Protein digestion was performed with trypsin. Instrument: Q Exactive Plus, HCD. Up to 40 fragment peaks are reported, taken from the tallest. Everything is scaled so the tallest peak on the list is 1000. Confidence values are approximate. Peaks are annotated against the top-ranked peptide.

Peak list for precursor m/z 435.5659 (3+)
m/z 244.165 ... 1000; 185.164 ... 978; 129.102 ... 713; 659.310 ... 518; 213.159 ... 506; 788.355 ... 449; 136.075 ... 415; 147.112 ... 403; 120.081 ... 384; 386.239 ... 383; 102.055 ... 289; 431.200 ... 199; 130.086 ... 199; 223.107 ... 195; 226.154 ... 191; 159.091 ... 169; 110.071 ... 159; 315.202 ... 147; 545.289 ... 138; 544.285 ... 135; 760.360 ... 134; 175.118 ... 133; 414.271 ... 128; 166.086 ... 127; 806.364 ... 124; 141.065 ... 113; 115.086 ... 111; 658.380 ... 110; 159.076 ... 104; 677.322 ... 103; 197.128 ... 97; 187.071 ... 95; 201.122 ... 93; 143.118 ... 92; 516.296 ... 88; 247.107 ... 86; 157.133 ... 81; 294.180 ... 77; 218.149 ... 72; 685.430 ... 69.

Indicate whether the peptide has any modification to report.
The answer is no.

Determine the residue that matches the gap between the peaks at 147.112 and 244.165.
The difference is 97.053, which corresponds to proline (P), residue mass 97.053.

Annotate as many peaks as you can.
147.112: y1 | 244.165: y2 | 315.202: y3 | 386.239: y4 | 677.322: b5 | 806.364: b6 | 129.102: y1-H2O | 130.086: y1-NH3 | 226.154: y2-H2O | 431.200: b3-H2O | 544.285: b4-H2O | 659.310: b5-H2O | 788.355: b6-H2O | 102.055: a1 | 136.075: imm Y

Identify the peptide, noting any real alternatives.
EYRLDEIAAPK 99%

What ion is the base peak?
That peak, m/z 244.165, is y2: the last 2 residues (PK), charge 1+.

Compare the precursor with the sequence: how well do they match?
The expected m/z is 435.5663, making the error -1.0 ppm.